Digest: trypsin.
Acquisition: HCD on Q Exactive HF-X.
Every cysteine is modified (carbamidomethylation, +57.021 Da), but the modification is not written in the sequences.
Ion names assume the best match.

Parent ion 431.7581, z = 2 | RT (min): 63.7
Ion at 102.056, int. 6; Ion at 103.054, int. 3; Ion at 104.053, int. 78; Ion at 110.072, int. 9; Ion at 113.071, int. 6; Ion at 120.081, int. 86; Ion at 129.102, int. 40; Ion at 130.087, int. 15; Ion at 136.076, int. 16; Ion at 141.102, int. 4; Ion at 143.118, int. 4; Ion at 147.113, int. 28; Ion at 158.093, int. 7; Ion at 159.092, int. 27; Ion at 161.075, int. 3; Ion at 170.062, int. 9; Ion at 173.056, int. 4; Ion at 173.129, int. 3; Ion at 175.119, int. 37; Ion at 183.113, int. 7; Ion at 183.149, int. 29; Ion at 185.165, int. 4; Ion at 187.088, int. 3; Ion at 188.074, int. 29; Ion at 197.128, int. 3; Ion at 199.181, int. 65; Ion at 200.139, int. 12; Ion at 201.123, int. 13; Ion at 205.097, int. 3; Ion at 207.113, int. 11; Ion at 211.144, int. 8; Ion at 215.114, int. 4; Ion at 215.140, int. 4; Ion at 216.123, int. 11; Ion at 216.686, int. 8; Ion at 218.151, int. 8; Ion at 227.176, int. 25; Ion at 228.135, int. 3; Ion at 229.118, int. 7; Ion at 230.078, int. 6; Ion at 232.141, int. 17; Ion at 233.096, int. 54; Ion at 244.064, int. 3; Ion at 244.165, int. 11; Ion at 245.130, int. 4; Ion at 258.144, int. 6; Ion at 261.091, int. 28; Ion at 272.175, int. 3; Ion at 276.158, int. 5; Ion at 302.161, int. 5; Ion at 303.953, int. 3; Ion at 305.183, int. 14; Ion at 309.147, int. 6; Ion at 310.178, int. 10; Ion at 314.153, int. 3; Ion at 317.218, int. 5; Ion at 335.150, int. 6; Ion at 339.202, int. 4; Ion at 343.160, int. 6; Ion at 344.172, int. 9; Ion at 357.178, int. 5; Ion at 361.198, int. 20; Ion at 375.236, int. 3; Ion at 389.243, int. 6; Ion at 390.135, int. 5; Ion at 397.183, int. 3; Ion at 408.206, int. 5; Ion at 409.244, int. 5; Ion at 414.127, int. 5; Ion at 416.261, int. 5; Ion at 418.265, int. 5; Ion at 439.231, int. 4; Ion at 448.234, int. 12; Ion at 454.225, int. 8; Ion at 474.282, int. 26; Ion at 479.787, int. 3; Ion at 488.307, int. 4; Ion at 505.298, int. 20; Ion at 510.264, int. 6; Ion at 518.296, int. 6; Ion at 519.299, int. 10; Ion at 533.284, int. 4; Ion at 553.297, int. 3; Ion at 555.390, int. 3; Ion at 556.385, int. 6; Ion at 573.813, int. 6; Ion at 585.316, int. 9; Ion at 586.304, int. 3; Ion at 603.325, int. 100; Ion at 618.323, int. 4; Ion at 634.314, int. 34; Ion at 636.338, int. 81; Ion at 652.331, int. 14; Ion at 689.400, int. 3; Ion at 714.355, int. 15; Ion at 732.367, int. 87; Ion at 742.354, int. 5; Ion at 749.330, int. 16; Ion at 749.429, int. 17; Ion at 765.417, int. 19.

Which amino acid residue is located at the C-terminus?
Residue: lysine (K).

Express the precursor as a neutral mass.
From (m/z − 1.00728) × 2 we get 861.502 Da.

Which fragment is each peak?
m/z 147.113: y1 +K
m/z 218.151: y2 +A
m/z 305.183: y3 +S
m/z 418.265: y4 +L
m/z 505.298: y5 +S
m/z 636.338: y6 +M
m/z 749.429: y7 +L
m/z 227.176: b2 +IL
m/z 129.102: y1-H2O
m/z 130.087: y1-NH3
m/z 200.139: y2-H2O
m/z 201.123: y2-NH3
m/z 618.323: y6-H2O
m/z 199.181: a2
m/z 104.053: imm. M

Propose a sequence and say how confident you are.
- ILMSLSAK, very strong

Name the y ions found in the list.
y1, y2, y3, y4, y5, y6 and y7.